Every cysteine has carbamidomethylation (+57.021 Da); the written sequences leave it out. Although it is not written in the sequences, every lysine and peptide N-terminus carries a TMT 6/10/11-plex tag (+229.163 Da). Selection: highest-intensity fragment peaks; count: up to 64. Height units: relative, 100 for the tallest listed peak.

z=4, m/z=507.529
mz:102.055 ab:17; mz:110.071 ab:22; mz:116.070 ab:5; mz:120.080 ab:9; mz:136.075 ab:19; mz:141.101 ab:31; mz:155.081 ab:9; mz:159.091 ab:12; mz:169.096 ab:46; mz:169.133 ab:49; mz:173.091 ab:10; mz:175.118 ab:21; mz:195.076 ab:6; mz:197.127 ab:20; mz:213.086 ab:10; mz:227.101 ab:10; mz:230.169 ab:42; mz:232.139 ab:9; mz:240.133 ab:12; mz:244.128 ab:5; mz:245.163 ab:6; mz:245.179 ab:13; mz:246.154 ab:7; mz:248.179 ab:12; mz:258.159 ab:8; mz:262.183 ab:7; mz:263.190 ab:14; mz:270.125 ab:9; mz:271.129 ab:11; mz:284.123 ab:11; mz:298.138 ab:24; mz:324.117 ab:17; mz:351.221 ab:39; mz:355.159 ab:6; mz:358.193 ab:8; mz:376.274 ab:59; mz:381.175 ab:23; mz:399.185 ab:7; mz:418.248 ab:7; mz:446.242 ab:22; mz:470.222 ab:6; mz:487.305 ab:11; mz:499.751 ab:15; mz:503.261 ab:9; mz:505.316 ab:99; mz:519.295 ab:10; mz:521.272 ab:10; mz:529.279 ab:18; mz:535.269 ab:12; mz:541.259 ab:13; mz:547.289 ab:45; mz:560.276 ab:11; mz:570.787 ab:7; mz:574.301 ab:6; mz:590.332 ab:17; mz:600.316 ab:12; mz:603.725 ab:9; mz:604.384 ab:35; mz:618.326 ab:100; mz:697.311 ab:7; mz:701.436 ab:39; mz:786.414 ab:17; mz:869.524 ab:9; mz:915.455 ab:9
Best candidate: SETAPAETAAPAPVEK
Confidence in the match: 99%
Alternatives: none close
Molecular formula: C83[13C]8H149N19[15N]2O30
Calculated monoisotopic mass: 2026.0988 Da
Share of listed intensity explained: 70%
Bond coverage: 10 of 15
Order not fixed by the main ion series: S1-E2, P5-A6, T8-A10, P11-A12
Fragment annotation: y1 at 376.274, y2 at 505.316, y3 at 604.384, y4 at 701.436, y4(2+) at 351.221, y6 at 869.524, b2 at 446.242, b3 at 547.289, b4 at 618.326, b6 at 786.414, b7 at 915.455, y2-H2O at 487.305, b3-H2O at 529.279, b4-H2O at 600.316, a2 at 418.248, a3 at 519.295, a4 at 590.332, int(AP-CO) at 141.101, int(TA-H2O) at 155.081, int(AP) at 169.096, int(PV-CO) at 169.133, int(TA) at 173.091, int(PV) at 197.127, int(APA) at 240.133, int(TAA) at 244.128, int(PAE) at 298.138, int(ETAP) at 399.185, int(PAETA) at 470.222, int(PAETAA) at 541.259, immonium E at 102.055, whole tag at 230.169

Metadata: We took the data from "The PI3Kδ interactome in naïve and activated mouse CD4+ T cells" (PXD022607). The material is from Mus musculus. Conditions of this sample: material: CD4+ T cell blasts; extract: streptavidin affinity purification; mixed: p110δ-AviTag vs control pull-down, unstimulated vs TCR-stimulated. The protease here was trypsin. The fragmentation method was HCD, and the measurements were made on Q Exactive Plus.